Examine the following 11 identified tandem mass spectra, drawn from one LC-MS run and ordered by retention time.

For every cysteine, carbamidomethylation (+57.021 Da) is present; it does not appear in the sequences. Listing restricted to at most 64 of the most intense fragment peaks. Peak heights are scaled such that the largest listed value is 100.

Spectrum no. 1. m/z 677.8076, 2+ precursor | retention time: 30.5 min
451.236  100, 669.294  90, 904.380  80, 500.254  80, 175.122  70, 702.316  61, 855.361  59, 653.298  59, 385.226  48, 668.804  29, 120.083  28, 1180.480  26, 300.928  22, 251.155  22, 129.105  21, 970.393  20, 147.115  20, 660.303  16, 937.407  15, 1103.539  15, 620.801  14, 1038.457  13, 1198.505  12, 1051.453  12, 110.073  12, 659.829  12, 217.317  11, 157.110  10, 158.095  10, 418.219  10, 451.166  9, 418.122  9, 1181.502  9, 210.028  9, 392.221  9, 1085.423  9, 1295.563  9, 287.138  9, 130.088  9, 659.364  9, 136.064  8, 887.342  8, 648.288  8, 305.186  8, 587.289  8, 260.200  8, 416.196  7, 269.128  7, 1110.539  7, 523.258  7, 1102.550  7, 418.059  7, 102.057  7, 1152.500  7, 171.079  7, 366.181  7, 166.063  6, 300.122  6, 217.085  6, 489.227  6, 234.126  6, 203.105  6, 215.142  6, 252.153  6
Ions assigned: 175.12 y1, 451.24 y3, 653.30 y5, 855.36 y7, 970.39 y8, 1085.42 y9, 1198.51 y10, 385.23 b3, 500.25 b4, 587.29 b5, 702.32 b6, 904.38 b8, 1051.45 b9, 1180.48 b10, 157.11 y1-H2O, 158.10 y1-NH3, 287.14 y2-NH3, 887.34 b8-NH3, 1152.50 a10, 668.80 p-H2O++, 669.29 p-NH3++, 102.06 E immonium, 120.08 F immonium
Ranking:
- RIDDSDSDFER (prob. 99%)

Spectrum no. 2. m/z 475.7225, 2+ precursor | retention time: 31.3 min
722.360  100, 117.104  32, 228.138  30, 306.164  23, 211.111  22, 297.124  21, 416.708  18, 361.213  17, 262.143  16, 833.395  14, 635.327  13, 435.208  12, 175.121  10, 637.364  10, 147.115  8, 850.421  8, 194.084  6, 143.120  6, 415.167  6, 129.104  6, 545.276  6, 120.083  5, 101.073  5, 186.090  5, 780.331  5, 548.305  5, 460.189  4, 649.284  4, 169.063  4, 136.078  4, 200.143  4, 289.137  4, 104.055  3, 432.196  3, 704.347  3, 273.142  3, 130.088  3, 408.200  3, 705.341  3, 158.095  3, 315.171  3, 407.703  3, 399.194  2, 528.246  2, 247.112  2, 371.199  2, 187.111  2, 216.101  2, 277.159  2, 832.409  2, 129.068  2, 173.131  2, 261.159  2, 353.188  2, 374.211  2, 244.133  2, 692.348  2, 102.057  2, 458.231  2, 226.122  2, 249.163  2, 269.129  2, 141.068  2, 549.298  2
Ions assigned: 175.12 y1, 649.28 y5, 780.33 y6, 158.10 y1-NH3, 143.12 a2, 104.06 M immonium
Ranking:
- GLMTDEER (prob. 90%)

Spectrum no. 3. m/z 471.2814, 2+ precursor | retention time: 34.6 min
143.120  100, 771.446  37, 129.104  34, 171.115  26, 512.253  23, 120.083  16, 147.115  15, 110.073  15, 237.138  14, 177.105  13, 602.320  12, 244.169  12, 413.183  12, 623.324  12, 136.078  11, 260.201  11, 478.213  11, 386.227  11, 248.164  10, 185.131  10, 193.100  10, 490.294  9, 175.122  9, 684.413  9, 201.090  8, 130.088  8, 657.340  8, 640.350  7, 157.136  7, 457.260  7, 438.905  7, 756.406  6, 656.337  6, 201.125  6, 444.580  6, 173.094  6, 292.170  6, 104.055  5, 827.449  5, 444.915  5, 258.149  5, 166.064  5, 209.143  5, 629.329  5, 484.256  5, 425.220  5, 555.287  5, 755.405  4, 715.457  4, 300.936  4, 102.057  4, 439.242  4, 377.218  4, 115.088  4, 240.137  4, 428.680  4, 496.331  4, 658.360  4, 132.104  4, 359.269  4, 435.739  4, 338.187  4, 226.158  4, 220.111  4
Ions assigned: 132.10 y1, 260.20 y2, 359.27 y3, 496.33 y4, 684.41 y6, 771.45 y7, 386.23 y7++, 171.12 b2, 258.15 b3, 377.22 y7-H2O++, 240.14 b3-H2O, 143.12 a2, 338.19 int. THV, 413.18 int. SSTH, 425.22 int. STHV, 110.07 H immonium
Ranking:
- GLSSTHVKL (prob. 99%)

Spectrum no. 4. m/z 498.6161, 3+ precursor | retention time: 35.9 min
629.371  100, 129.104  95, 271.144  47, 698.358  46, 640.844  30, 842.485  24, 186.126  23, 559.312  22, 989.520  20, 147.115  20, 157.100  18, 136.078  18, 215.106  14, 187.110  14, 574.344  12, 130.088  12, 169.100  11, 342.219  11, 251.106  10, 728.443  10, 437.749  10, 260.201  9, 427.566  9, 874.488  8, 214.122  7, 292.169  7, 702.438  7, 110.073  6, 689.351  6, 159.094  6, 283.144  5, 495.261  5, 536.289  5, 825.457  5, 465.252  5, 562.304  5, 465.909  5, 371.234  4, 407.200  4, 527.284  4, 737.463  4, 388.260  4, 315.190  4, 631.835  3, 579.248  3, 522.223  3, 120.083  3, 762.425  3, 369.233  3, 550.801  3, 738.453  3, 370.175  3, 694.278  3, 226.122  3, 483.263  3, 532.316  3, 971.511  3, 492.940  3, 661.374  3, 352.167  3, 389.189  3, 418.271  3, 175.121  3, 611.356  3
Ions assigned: 147.12 y1, 562.30 b4, 661.37 b5, 762.43 b6, 536.29 b9++, 129.10 y1-H2O, 130.09 y1-NH3, 292.17 y2-H2O, 527.28 b9-H2O++, 492.94 p-NH3+++, 110.07 H immonium, 136.08 Y immonium
Ranking:
- RLYEVTHTALYK (prob. 90%)

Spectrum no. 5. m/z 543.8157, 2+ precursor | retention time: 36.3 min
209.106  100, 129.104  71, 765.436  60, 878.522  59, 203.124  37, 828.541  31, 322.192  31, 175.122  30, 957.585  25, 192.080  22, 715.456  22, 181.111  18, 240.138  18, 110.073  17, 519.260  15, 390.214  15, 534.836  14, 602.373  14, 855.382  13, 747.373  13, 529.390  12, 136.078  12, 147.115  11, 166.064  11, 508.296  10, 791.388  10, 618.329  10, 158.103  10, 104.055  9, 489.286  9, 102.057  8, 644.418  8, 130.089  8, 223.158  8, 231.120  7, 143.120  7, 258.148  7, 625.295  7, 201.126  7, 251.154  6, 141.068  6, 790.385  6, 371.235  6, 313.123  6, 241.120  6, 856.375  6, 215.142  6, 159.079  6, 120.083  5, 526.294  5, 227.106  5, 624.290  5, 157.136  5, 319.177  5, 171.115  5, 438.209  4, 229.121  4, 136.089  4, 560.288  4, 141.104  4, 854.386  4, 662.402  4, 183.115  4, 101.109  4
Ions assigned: 175.12 y1, 390.21 y3, 489.29 y4, 602.37 y5, 765.44 y6, 878.52 y7, 508.30 y8++, 209.11 b2, 322.19 b3, 181.11 a2, 223.16 int. HI-CO, 251.15 int. HI, 110.07 H immonium, 136.08 Y immonium
Ranking:
- AHIYLVNTR (prob. 99%)
Probable second peptide in the scan: IKPEVNTVEVEASGR/3 at m/z 543.30, with 319.18 y3, 519.26 y5, 618.33 y6, 747.37 y7

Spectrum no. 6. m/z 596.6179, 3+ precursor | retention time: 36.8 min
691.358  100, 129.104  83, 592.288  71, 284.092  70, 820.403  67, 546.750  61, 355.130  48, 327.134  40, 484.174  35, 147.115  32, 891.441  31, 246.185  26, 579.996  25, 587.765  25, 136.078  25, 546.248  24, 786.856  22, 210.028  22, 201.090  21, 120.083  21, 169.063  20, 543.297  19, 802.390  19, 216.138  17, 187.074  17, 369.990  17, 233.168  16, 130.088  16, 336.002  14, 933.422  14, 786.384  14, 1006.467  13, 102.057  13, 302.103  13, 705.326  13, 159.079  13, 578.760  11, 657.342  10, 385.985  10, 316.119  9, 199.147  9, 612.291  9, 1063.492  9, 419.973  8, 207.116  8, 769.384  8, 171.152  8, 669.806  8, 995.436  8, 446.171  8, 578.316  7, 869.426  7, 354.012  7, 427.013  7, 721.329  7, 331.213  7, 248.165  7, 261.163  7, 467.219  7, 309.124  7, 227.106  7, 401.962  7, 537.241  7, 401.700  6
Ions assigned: 147.12 y1, 769.38 y6, 612.29 y10++, 669.81 y11++, 705.33 y12++, 786.86 y13++, 216.14 b2, 129.10 y1-H2O, 130.09 y1-NH3, 120.08 F immonium, 136.08 Y immonium
Ranking:
- SKYADGSYFDKYTDK (prob. 90%)
Probable second peptide in the scan: FLM[Oxidation]ENPDVGR/2 at m/z 597.30, with 261.16 b2, 331.21 y3, 543.30 y5, 657.34 y6, 786.38 y7, 933.42 y8

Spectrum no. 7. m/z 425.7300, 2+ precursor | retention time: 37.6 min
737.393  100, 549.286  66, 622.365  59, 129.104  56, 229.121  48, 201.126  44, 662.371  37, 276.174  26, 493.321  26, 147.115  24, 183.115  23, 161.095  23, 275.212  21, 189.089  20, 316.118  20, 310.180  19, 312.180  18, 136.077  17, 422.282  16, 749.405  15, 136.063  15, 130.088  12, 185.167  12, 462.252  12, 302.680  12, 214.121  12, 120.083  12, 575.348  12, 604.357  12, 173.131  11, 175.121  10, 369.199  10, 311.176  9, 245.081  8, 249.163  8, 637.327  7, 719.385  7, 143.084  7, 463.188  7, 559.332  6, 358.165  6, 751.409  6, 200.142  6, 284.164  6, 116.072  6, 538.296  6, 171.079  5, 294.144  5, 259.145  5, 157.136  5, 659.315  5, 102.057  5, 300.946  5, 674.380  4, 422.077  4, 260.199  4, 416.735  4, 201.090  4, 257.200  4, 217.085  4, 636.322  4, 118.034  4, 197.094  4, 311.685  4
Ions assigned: 175.12 y1, 462.25 y3, 549.29 y4, 662.37 y5, 749.41 y6, 189.09 b2, 259.15 y2-NH3, 171.08 b2-H2O, 284.16 b3-H2O, 161.10 a2
Ranking:
- TSISWTR (prob. 99%)

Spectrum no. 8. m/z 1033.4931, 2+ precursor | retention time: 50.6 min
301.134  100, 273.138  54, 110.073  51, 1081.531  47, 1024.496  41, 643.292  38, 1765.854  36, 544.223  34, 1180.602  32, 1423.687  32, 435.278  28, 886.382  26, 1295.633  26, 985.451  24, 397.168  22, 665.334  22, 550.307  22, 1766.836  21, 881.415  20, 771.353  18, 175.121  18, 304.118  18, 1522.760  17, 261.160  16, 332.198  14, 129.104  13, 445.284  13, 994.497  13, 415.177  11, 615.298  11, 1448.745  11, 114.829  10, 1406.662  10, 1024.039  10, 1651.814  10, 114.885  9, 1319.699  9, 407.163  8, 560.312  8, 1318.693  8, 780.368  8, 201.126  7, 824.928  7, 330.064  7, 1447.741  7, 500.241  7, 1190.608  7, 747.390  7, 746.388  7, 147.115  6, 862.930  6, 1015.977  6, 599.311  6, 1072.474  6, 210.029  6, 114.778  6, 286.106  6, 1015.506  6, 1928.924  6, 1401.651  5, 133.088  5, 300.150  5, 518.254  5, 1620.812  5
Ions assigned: 175.12 y1, 435.28 y3, 550.31 y4, 665.33 y5, 780.37 y6, 881.42 y7, 994.50 y8, 1081.53 y9, 1180.60 y10, 1295.63 y11, 1423.69 y12, 1522.76 y13, 1651.81 y14, 1765.85 y15, 1928.92 y16, 301.13 b2, 415.18 b3, 544.22 b4, 643.29 b5, 771.35 b6, 886.38 b7, 985.45 b8, 1401.65 b12, 1406.66 y12-NH3, 397.17 b3-H2O, 273.14 a2, 615.30 a5, 201.13 int. SL, 407.16 int. YNE, 110.07 H immonium
Ranking:
- HYNEVQDVSLTDDDFLR (prob. 99%)

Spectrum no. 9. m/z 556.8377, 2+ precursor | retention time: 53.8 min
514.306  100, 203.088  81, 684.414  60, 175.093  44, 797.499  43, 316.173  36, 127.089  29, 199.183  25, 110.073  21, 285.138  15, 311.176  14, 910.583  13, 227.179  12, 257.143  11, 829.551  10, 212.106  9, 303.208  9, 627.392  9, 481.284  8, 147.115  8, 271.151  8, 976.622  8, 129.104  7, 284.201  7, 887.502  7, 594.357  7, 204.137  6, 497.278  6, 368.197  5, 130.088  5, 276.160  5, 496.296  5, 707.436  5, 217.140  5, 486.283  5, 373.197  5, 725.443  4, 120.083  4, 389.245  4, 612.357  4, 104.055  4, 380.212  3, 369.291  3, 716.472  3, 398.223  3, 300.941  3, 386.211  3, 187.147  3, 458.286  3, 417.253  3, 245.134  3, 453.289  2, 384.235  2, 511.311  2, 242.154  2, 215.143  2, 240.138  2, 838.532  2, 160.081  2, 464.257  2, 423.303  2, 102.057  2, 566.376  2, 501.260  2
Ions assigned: 147.12 y1, 204.14 y2, 303.21 y3, 417.25 y4, 514.31 y5, 627.39 y6, 684.41 y7, 797.50 y8, 910.58 y9, 203.09 b2, 316.17 b3, 486.28 b5, 129.10 y1-H2O, 130.09 y1-NH3, 497.28 y5-NH3, 175.09 a2, 458.29 a5, 199.18 int. IL-CO, 212.11 int. PN, 217.14 int. MI-CO, 227.18 int. IL, 245.13 int. MI, 284.20 int. ILG, 311.18 int. PNV, 368.20 int. PNVG, 104.06 M immonium
Ranking:
- AMILGIPNVGK (prob. 99%)

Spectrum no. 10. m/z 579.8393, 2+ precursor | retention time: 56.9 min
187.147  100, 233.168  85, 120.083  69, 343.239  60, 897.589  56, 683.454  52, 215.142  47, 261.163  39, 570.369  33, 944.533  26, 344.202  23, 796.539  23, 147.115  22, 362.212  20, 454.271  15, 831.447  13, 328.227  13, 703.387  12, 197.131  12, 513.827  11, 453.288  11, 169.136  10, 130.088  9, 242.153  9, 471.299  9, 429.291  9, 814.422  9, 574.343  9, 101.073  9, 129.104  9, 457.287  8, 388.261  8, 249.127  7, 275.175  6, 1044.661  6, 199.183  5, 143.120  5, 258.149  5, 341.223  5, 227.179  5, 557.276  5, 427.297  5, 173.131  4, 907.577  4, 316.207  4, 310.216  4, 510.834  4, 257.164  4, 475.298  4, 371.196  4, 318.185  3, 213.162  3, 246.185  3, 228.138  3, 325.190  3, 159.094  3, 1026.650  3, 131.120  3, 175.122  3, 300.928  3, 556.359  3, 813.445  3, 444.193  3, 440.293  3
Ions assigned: 147.12 y1, 275.18 y2, 388.26 y3, 574.34 y4, 703.39 y5, 831.45 y6, 944.53 y7, 215.14 b2, 328.23 b3, 129.10 y1-H2O, 130.09 y1-NH3, 257.16 y2-H2O, 258.15 y2-NH3, 814.42 y6-NH3, 197.13 b2-H2O, 310.22 b3-H2O, 187.15 a2, 371.20 int. LQE, 444.19 int. QEW, 557.28 int. LQEW, 101.07 Q immonium, 159.09 W immonium
Ranking:
- TLLQEWLQK (prob. 99%)
Probable second peptide in the scan: LFTILVQPVK/2 at m/z 579.38, with 246.19 y2, 261.16 b2, 343.24 y3, 362.21 b3, 471.30 y4, 475.30 b4, 570.37 y5, 683.45 y6, 796.54 y7, 897.59 y8, 1044.66 y9

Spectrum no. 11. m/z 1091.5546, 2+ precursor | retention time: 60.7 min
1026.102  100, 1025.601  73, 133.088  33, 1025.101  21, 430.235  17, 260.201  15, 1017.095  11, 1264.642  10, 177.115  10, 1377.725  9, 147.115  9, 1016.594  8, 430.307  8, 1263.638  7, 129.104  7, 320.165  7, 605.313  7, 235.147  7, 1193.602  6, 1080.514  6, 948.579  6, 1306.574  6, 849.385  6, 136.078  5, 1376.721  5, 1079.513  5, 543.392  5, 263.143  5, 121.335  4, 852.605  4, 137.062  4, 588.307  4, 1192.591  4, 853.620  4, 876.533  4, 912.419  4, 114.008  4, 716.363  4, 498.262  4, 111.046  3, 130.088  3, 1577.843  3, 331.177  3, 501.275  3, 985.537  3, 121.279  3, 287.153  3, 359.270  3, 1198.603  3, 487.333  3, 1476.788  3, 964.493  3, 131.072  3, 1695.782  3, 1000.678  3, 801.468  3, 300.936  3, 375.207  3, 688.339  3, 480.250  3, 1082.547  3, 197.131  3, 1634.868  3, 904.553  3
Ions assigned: 147.12 y1, 260.20 y2, 359.27 y3, 487.33 y4, 876.53 y7, 605.31 b5, 849.39 b7, 1306.57 b11, 1695.78 b14, 912.42 b15++, 129.10 y1-H2O, 130.09 y1-NH3, 716.36 y12-NH3++, 1082.55 p-H2O++, 136.08 Y immonium
Ranking:
- LRGYDEDEVNDFLEQVIK (prob. 90%)
Probable second peptide in the scan: YVGLDGTVIAIDTFGASAPGEK/2 at m/z 1091.07, with 263.14 b2, 320.17 b3, 430.24 y4, 501.28 y5, 588.31 y6, 964.49 y10, 1079.51 y11, 1263.64 y13, 1376.72 y14

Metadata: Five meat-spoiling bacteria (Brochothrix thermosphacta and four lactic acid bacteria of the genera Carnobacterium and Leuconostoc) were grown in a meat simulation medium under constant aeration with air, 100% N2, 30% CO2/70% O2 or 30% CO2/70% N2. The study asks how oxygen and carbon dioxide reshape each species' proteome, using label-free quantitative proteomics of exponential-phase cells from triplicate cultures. Digestion: trypsin. Data were collected with HCD fragmentation on Q Exactive HF-X.